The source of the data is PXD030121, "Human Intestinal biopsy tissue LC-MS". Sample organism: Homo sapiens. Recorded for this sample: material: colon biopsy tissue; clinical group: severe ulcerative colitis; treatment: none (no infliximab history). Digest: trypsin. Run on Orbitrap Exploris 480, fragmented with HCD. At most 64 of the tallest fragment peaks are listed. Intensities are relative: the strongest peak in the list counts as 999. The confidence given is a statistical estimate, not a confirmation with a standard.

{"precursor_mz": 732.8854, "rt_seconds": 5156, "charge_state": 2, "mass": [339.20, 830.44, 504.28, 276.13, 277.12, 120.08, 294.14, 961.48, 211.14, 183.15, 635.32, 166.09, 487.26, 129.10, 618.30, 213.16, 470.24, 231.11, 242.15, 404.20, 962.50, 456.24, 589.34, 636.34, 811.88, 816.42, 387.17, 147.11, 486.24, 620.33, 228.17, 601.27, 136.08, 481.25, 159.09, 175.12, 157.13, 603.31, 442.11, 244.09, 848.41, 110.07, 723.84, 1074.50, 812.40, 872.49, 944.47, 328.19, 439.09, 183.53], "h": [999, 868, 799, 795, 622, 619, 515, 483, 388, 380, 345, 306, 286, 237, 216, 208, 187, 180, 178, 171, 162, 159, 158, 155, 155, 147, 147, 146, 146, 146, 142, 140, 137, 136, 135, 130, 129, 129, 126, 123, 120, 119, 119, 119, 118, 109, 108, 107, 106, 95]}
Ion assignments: 120.08 imm F, 166.09 y1, 183.15 int(PL-28), 211.14 int(PL), 213.16 b2, 242.15 int(LQ), 244.09 int(DQ), 276.13 y2-18, 277.12 y2-17, 294.14 y2, 328.19 b3, 339.20 int(PLQ), 404.20 int(QFQ), 456.24 b4, 470.24 int(MPLQ), 487.26 y4-17, 504.28 y4, 603.31 b5, 618.30 y5-17, 635.32 y5, 830.44 b7, 961.48 b8
Top candidate: VLDQFQVMPLQF [0.90]
Modifications: none
Precursor mass error: +5.4 ppm
Matched intensity: 70%
Bond coverage: 8 of 11
Neutral mass: 1463.756 Da
Specificity: one end was not made by the enzyme
Order not fixed by the main ion series: V1-L2, Q6-V7, P9-L10